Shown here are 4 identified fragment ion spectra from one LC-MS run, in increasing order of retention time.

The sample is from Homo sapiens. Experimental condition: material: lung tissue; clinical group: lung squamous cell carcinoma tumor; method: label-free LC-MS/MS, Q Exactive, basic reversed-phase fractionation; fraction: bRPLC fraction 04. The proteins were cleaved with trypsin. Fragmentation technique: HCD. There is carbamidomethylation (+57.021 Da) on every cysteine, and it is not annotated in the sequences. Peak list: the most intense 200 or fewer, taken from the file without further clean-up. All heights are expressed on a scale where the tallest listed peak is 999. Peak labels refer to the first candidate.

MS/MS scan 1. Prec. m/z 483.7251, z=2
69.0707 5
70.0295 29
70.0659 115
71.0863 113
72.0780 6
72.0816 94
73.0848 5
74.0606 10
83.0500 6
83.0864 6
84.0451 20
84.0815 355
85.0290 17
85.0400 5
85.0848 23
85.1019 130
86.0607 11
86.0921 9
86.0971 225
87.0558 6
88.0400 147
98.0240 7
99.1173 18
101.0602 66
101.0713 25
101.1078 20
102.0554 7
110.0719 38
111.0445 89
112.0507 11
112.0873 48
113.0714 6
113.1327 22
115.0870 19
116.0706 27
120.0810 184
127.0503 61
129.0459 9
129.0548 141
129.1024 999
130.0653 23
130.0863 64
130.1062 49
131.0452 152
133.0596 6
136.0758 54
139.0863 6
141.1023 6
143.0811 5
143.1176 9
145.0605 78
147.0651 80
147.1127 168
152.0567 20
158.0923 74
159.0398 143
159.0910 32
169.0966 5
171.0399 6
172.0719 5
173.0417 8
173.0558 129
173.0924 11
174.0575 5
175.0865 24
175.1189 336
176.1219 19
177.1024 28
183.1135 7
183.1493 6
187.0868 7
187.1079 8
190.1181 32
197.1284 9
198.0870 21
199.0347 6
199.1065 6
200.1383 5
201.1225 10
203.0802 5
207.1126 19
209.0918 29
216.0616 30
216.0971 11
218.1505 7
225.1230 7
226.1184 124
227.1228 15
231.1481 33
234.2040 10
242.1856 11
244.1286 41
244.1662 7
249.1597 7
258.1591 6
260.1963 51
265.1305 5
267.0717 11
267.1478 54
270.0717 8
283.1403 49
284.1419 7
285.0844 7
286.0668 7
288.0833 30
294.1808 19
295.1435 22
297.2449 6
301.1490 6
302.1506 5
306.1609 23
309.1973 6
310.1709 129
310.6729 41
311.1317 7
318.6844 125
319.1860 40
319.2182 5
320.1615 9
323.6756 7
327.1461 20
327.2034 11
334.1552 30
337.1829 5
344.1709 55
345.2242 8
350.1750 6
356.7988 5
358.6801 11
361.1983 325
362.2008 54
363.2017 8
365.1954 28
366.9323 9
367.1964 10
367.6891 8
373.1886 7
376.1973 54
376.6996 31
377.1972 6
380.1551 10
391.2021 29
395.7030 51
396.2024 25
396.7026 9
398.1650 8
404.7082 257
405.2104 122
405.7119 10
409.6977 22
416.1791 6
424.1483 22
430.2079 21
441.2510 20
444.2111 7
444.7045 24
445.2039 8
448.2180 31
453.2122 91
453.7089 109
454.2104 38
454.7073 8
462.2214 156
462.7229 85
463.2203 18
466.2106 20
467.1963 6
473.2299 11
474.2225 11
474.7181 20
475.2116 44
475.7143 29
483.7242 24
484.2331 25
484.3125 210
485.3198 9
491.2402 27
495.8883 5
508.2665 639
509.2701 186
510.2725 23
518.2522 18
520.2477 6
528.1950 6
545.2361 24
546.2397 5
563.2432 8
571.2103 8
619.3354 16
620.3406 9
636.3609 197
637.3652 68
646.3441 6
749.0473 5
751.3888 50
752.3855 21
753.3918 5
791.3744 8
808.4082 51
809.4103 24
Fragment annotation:
175.1189  y(1) +R
361.1983  y(2) +W
508.2665  y(3) +F
636.3609  y(4) +K
318.6844  y(4)++
751.3888  y(5) +D
376.1973  y(5)++
808.4082  y(6) +G
404.7082  y(6)++
159.0398  b(1) +[Carbamyl]-D
216.0616  b(2) +G
158.0923  y(1)-NH3
344.1709  y(2)-NH3
491.2402  y(3)-NH3
619.3354  y(4)-NH3
310.1709  y(4)-NH3++
367.1964  y(5)-H2O++
395.7030  y(6)-H2O++
131.0452  a(1)
474.7181  precursor-H2O++
475.2116  precursor-NH3++
483.7242  precursor++
301.1490  int GDK
448.2180  int GDKF
84.0815  immonium K-NH3
88.0400  immonium D
101.1078  immonium K
112.0873  immonium R-NH3
120.0810  immonium F
159.0910  immonium W
85.0848  immonium K-NH3 isotope
176.1219  y(1) isotope
310.6729  y(4)-NH3++ isotope
319.1860  y(4)++ isotope
362.2008  y(2) isotope
363.2017  y(2) 2nd isotope
376.6996  y(5)++ isotope
396.2024  y(6)-H2O++ isotope
396.7026  y(6)-H2O++ 2nd isotope
405.2104  y(6)++ isotope
405.7119  y(6)++ 2nd isotope
475.7143  precursor-NH3++ isotope
509.2701  y(3) isotope
510.2725  y(3) 2nd isotope
620.3406  y(4)-NH3 isotope
637.3652  y(4) isotope
752.3855  y(5) isotope
753.3918  y(5) 2nd isotope
809.4103  y(6) isotope
Best hit: [Carbamyl]-DGDKFWR (0.99)

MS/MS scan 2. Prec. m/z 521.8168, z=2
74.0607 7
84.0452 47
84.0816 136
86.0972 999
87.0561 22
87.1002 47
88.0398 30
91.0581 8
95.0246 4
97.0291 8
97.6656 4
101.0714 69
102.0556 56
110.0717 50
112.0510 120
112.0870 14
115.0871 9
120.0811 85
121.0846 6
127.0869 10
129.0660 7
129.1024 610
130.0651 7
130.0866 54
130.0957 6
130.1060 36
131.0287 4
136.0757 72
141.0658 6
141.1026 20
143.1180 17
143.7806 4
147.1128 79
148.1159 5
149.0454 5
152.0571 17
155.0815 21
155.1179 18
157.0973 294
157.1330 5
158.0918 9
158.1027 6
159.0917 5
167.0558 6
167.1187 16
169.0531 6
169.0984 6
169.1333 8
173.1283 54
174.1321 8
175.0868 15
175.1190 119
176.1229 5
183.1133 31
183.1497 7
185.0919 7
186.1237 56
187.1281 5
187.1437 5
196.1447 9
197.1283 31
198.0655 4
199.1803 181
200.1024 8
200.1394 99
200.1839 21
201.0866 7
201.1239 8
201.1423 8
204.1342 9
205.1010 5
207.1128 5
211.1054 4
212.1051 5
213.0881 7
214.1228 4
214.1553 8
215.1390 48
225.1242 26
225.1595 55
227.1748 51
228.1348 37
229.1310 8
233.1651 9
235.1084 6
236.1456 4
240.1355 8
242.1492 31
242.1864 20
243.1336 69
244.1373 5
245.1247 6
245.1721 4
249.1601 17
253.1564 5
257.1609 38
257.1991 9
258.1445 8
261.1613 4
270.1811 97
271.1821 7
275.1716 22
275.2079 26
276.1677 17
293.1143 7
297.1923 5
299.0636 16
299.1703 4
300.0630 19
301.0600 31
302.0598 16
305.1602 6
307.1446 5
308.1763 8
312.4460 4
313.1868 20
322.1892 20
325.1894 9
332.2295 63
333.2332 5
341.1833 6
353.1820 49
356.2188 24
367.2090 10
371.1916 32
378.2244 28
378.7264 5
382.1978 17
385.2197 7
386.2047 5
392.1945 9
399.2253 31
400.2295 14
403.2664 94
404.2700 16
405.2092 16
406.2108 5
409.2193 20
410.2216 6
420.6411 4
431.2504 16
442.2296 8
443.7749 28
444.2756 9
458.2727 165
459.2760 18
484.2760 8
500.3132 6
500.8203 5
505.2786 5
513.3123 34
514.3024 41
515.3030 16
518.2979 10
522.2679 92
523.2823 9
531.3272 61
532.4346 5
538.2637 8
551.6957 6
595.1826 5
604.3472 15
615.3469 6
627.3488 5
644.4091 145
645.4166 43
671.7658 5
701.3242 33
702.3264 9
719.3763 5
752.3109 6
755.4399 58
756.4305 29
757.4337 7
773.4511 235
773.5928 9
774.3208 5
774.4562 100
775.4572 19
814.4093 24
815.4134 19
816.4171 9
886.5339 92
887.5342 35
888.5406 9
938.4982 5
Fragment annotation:
147.1128  y(1) +K
275.2079  y(2) +K
332.2295  y(3) +G
403.2664  y(4) +A
531.3272  y(5) +Q
644.4091  y(6) +L
773.4511  y(7) +E
886.5339  y(8) +I
443.7749  y(8)++
157.0973  b(1) +[Carbamyl]-L
270.1811  b(2) +I
399.2253  b(3) +E
130.0866  y(1)-NH3
257.1991  y(2)-H2O
514.3024  y(5)-NH3
755.4399  y(7)-H2O
756.4305  y(7)-NH3
378.2244  y(7)-H2O++
129.1024  a(1)
242.1864  a(2)
129.0660  int AG
186.1237  int GK
200.1024  int QA
214.1553  int LQ-CO
215.1390  int IE-CO
225.1242  int IE-H2O
242.1492  int LQ
243.1336  int IE
257.1609  int AGK
313.1868  int LQA
353.1820  int ELQ-H2O
356.2188  int IEL
371.1916  int ELQ
385.2197  int QAGK
442.2296  int ELQA
484.2760  int IELQ
84.0452  immonium E-H2O
84.0816  immonium K-NH3
86.0972  immonium L/I
101.0714  immonium Q
102.0556  immonium E
87.1002  immonium L/I isotope
148.1159  y(1) isotope
158.1027  b(1) isotope
187.1281  int GK isotope
244.1373  int IE isotope
271.1821  b(2) isotope
333.2332  y(3) isotope
378.7264  y(7)-H2O++ isotope
400.2295  b(3) isotope
404.2700  y(4) isotope
444.2756  y(8)++ isotope
515.3030  y(5)-NH3 isotope
645.4166  y(6) isotope
757.4337  y(7)-NH3 isotope
774.4562  y(7) isotope
775.4572  y(7) 2nd isotope
887.5342  y(8) isotope
888.5406  y(8) 2nd isotope
Best hit: [Carbamyl]-LIELQAGKK (0.99)

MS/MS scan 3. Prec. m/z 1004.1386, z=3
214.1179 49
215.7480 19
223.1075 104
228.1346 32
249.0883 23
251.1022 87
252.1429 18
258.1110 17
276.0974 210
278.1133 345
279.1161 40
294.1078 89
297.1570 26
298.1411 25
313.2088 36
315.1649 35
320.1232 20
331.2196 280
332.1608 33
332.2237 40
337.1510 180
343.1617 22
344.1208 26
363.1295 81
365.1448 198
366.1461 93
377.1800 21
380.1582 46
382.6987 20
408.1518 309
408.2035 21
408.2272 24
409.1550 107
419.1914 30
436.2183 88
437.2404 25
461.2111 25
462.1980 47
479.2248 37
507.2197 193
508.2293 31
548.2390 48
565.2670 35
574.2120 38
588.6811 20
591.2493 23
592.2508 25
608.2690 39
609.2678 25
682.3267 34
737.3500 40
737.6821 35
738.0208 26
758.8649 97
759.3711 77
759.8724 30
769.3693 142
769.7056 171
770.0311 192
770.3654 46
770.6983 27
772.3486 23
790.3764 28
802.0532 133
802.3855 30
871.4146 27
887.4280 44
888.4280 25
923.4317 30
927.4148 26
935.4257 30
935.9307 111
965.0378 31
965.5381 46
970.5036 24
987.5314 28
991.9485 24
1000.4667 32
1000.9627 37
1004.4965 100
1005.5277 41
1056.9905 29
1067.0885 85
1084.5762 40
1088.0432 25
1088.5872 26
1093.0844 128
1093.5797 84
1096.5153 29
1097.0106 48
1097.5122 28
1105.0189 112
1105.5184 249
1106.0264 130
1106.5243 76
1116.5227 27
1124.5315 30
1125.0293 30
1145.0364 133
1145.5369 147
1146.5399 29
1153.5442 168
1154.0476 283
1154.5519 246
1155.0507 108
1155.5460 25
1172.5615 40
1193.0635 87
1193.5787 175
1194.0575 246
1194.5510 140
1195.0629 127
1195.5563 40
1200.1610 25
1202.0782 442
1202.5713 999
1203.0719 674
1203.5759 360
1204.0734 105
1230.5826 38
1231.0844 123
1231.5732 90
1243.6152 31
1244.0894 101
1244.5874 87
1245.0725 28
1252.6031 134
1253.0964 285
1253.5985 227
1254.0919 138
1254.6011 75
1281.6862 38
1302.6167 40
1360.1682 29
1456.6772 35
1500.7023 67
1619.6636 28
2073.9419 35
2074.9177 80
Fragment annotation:
331.2196  y(2) +RR
758.8649  y(11)++
935.4257  y(14)++ +ESH
1105.0189  y(17)++ +PIE
1153.5442  y(18)++ +P
1202.0782  y(19)++ +P
1252.6031  y(20)++ +T
294.1078  b(2) +[Carbamyl]-SY
408.1518  b(3) +N
507.2197  b(4) +V
608.2690  b(5) +T
313.2088  y(2)-H2O
1096.5153  y(17)-NH3++
1145.0364  y(18)-NH3++
1193.0635  y(19)-H2O++
1244.0894  y(20)-NH3++
276.0974  b(2)-H2O
591.2493  b(5)-NH3
1124.5315  b(10)-NH3
380.1582  a(3)
479.2248  a(4)
297.1570  int NVT-H2O
315.1649  int NVT
377.1800  int YNV
437.2404  int PPIE
332.2237  y(2) isotope
409.1550  b(3) isotope
609.2678  b(5) isotope
759.3711  y(11)++ isotope
759.8724  y(11)++ 2nd isotope
1097.0106  y(17)-NH3++ isotope
1097.5122  y(17)-NH3++ 2nd isotope
1105.5184  y(17)++ isotope
1106.0264  y(17)++ 2nd isotope
1106.5243  y(17)++ 3rd isotope
1145.5369  y(18)-NH3++ isotope
1154.0476  y(18)++ isotope
1154.5519  y(18)++ 2nd isotope
1155.0507  y(18)++ 3rd isotope
1202.5713  y(19)++ isotope
1203.0719  y(19)++ 2nd isotope
1203.5759  y(19)++ 3rd isotope
1244.5874  y(20)-NH3++ isotope
1253.0964  y(20)++ isotope
1253.5985  y(20)++ 2nd isotope
1254.0919  y(20)++ 3rd isotope
Best hit: [Carbamyl]-SYNVTPPPIEESHPYYQEIYNDRR (0.90)

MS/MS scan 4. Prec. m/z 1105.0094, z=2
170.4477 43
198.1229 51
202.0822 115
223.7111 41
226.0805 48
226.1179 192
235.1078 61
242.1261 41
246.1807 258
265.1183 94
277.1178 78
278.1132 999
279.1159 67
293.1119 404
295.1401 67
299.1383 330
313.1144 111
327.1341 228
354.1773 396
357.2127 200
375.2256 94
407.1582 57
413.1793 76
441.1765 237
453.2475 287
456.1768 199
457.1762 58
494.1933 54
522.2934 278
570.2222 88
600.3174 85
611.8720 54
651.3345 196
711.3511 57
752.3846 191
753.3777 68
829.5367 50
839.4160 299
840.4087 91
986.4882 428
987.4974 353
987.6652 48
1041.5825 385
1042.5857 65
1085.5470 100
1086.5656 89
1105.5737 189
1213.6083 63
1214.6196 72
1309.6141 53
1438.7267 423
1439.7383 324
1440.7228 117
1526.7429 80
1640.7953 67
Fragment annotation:
246.1807  y(2) +VK
375.2256  y(3) +E
522.2934  y(4) +F
651.3345  y(5) +E
752.3846  y(6) +T
839.4160  y(7) +S
986.4882  y(8) +F
1085.5470  y(9) +V
1213.6083  y(10) +Q
1438.7267  y(12) +PQ
278.1132  b(2) +[Carbamyl]-AY
441.1765  b(3) +Y
570.2222  b(4) +E
357.2127  y(3)-H2O
711.3511  y(12)-NH3++
413.1793  a(3)
198.1229  int PQ-CO
202.0822  int NS
226.1179  int PQ
235.1078  int FS
265.1183  int YE-CO
277.1178  int EF
293.1119  int YE
299.1383  int YY-CO
327.1341  int YY
354.1773  int PQQ
407.1582  int YEN
453.2475  int PQQV
456.1768  int YYE
600.3174  int PQQVF
279.1159  b(2) isotope
457.1762  int YYE isotope
987.4974  y(8) isotope
1214.6196  y(10) isotope
1439.7383  y(12) isotope
Best hit: [Carbamyl]-AYYENSPQQVFSTEFEVK (0.99)